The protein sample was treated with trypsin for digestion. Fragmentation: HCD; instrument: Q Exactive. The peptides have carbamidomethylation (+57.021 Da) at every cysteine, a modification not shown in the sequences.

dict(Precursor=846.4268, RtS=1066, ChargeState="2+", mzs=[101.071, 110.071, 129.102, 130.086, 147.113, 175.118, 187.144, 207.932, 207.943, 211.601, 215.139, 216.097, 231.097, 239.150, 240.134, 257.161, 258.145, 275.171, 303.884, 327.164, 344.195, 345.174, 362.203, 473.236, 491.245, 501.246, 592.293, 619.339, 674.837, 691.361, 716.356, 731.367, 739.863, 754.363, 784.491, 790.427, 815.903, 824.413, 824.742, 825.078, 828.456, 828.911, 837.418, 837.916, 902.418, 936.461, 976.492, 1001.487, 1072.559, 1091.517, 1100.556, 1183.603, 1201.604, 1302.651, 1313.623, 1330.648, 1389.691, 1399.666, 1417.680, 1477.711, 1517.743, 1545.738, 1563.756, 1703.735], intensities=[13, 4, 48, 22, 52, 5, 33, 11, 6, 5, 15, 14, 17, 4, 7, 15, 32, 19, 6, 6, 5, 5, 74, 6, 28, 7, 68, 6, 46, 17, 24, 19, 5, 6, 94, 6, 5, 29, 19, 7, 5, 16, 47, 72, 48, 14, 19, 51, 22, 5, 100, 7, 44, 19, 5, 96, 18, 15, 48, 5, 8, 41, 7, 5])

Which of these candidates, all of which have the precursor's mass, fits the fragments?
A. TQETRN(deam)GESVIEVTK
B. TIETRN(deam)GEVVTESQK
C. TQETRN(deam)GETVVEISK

Option: B; peptide: TIETRN(deam)GEVVTESQK. Matches among the b and y ions: 2 for A, 21 for B and 2 for C.

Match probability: 0.99
What each peak is: y1 +K at 147.113, y2 +Q at 275.171, y3 +S at 362.203, y4 +E at 491.245, y5 +T at 592.293, y6 +V at 691.361, y7 +V at 790.427, y9 +GE at 976.492, y10 +N(deam) at 1091.517, y12 2+ +TR at 674.837, y13 +E at 1477.711, b2 +TI at 215.139, b6 at 716.356, b8 +GE at 902.418, b9 +V at 1001.487, b9 2+ at 501.246, b10 +V at 1100.556, b11 +T at 1201.604, b12 +E at 1330.648, b13 +S at 1417.680, b14 +Q at 1545.738, y1-H2O at 129.102, y1-NH3 at 130.086, y2-H2O at 257.161, y2-NH3 at 258.145, y3-H2O at 344.195, y3-NH3 at 345.174, y4-H2O at 473.236, b11-H2O at 1183.603, b12-NH3 at 1313.623, b13-H2O at 1399.666, a2 at 187.144, a10 at 1072.559, a12 at 1302.651, a13 at 1389.691, a14 at 1517.743, parent-H2O 2+ at 837.418, parent-NH3 2+ at 837.916, SQ internal at 216.097, ET internal at 231.097, imm. Q at 101.071